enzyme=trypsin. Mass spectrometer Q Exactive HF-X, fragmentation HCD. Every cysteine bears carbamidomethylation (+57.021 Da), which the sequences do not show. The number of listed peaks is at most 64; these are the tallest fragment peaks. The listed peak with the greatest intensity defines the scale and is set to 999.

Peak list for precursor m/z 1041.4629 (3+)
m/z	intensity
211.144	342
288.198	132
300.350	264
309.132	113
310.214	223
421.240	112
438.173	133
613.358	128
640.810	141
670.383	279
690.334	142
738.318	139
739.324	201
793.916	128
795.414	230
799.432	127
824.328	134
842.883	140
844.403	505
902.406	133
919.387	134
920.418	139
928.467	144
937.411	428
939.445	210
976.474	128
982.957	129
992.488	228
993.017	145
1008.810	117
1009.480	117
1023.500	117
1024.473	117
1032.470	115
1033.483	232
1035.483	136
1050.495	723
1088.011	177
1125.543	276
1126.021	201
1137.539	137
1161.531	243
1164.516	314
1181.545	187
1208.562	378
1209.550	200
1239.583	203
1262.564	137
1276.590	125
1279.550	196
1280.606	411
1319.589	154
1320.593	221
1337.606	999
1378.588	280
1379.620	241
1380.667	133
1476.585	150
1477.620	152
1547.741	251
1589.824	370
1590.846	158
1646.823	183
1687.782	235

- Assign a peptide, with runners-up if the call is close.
  GHNEGNQSLISAEPIVVS[Phospho]S[Phospho]DEEGPVEHK[Label:2H(4)] - 0.99

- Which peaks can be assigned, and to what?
  1337.606 b13
1050.495 b10
844.403 y15-H3PO4(2+)
937.411 b9
1208.562 b12
211.144 internal-PI
1378.588 y12-H3PO4
670.383 y6
1547.741 b15
1687.782 y15-H3PO4
1033.483 b10-NH3
310.214 internal-PIV
1320.593 b13-NH3
739.324 y13-H3PO4(2+)
1646.823 b16
1319.589 b13-H2O
1477.620 b27-H2O(2+)
928.467 y8
1137.539 b11
824.328 b8
919.387 b9-H2O
438.173 b4
288.198 y2
613.358 y5
799.432 y7
1008.810 prec-H3PO4(3+)
1032.470 b10-H2O
309.132 b3